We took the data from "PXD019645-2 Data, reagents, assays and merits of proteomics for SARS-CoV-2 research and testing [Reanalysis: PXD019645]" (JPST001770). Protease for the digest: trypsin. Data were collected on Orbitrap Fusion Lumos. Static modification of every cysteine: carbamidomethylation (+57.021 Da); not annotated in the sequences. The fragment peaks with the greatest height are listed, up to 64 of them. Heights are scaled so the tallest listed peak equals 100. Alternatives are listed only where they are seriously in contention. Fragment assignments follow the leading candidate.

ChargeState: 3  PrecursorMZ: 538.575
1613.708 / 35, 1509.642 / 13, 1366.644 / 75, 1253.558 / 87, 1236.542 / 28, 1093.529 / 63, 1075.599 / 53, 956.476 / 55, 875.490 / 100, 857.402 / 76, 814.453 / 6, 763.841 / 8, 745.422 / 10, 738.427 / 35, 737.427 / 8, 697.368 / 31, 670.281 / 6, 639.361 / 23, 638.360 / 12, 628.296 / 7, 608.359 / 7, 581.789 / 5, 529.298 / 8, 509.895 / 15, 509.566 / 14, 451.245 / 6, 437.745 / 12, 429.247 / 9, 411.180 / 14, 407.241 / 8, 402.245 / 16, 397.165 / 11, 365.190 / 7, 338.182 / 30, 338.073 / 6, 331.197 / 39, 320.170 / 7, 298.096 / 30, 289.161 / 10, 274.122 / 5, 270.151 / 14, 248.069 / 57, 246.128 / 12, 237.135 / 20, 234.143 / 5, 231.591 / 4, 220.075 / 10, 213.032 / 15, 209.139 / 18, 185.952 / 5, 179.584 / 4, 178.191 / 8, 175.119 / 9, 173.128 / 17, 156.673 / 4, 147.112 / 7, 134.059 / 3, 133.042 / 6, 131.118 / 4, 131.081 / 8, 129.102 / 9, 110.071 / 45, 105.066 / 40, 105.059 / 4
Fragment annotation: 175.119 = y1, 289.161 = y2, 402.245 = y3, 697.368 = y6, 857.402 = y7, 956.476 = y8, 1093.529 = y9, 1253.558 = y10, 1366.644 = y11, 763.841 = y12++, 509.566 = y12+++, 248.069 = b2, 1236.542 = y10-NH3, 1509.642 = y12-NH3, 220.075 = a2, 1613.708 = precursor, 209.139 = int HV-CO, 237.135 = int HV, 246.128 = int CI-CO, 274.122 = int CI, 298.096 = int CH, 365.190 = int HLN, 397.165 = int CHV, 411.180 = int ICH, 110.071 = imm H, 133.042 = imm C(cam), 509.895 = y12+++ M+1
Peptide candidates:
* SCICHVCGTHLNR: 0.99
Modified residues: only the fixed ones
Calculated mass: 1612.7021 Da
Share of listed intensity explained: 58%
Bond coverage: 10 of 12
Order taken from the database: G8-H10